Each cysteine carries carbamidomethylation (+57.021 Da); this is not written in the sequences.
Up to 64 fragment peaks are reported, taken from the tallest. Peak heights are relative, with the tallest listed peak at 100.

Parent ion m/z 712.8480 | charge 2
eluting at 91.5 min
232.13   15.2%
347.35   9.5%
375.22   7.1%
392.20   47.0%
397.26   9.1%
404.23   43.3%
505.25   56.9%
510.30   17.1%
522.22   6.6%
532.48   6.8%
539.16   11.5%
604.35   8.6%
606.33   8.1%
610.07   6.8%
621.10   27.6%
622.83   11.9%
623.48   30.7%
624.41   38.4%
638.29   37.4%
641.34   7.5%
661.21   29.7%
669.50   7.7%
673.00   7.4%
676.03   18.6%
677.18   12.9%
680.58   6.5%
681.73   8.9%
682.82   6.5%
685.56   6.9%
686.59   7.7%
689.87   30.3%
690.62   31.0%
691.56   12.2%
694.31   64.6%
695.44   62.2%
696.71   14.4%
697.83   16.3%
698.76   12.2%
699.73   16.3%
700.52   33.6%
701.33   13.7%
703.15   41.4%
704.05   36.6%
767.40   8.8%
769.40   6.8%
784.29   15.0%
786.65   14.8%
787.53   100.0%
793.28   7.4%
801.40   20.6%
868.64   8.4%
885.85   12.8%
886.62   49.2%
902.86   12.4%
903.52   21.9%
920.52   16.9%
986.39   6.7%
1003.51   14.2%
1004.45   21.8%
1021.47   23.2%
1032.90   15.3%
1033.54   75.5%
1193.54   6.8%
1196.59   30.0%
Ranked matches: {"NNYFVYLTGDGR[Label:13C(6)]": "90%"}
Modified residues: a heavy SILAC label on R12; Chemical formula: C58[13C]6H91N17O20; Calculated monoisotopic mass: 1423.6828 Da; Share of listed intensity explained: 33%; Organism: Saccharomyces cerevisiae; Precursor neutral mass: 1423.681 Da; Residues the ladder does not order: L7-R12
Fragment ions: y6 at 624.41 | y7 at 787.53 | y8 at 886.62 | y9 at 1033.54 | y10 at 1196.59 | b3 at 392.20 | b4 at 539.16 | b5 at 638.29 | b6 at 801.40 | y6-H2O at 606.33 | y7-H2O at 769.40 | b3-NH3 at 375.22 | b4-NH3 at 522.22 | b6-NH3 at 784.29

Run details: Source species: Saccharomyces cerevisiae. Sample conditions: run type: fraction series; material: daughter cells; time: one synchronized cell cycle from virgin G1 cells; fraction: 8. The protease used was trypsin. Instrument: LTQ Orbitrap. The fragment scans are low resolution (about ±0.5 m/z).